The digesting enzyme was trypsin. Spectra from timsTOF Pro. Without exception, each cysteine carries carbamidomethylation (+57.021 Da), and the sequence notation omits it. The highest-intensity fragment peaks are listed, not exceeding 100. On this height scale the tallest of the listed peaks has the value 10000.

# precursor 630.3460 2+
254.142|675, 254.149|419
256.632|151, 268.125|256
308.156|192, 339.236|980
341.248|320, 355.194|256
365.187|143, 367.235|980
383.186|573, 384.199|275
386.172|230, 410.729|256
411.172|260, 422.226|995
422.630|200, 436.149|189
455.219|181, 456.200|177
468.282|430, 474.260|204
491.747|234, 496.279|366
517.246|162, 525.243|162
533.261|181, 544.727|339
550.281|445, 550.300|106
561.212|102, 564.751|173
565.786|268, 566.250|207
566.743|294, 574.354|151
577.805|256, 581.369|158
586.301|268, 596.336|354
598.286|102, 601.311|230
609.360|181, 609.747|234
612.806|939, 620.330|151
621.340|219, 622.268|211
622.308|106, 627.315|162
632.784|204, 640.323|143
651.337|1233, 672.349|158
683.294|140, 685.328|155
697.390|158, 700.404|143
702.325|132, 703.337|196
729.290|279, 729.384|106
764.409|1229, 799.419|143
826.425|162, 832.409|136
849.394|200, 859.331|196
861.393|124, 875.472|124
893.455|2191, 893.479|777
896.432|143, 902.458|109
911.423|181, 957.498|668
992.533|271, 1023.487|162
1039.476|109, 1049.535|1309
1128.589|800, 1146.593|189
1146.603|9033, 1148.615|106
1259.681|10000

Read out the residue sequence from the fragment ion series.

With a charge of 2+, the precursor at m/z 630.3460 amounts to 1258.677 Da as a neutral molecule.

Stepping through the y ions from the C-terminus, beginning from water plus a proton (19.018):
y ion 422.226: +403.208 = a gap (residues unknown)
y ion 550.281: +128.055 = Q
y ion 651.337: +101.056 = T
y ion 764.409: +113.072 = L/I
y ion 893.455: +129.046 = E
y ion 992.533: +99.078 = V
y ion 1049.535: +57.002 = G
y ion 1146.603: +97.068 = P
How far from the last y ion to MH+? 113.08 = L/I

b series, N-terminal residue first, counted from a proton (1.007):
b ion 367.235: +366.228 = a gap (residues unknown)
b ion 496.279: +129.044 = E
b ion 609.360: +113.081 = L/I

That gives LPGVELTQ{403.208}; these steps do not settle the rest. L = Leu or Ile.

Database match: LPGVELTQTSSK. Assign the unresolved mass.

403.208 Da is TSSK, whose residues add up to 403.207.
The peptide's calculated mass is 1258.677 Da.

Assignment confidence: 0.99
Identified fragments:
y4: 422.226
y5: 550.281
y6: 651.337
y7: 764.409
y8: 893.455
y9: 992.533
y10: 1049.535
y11: 1146.603
b4: 367.235
b5: 496.279
b6: 609.360
y5-NH3: 533.261
y11-H2O: 1128.589
a5: 468.282
a6: 581.369
prec-H2O 2+: 621.340
prec: 1259.681
int PGV: 254.149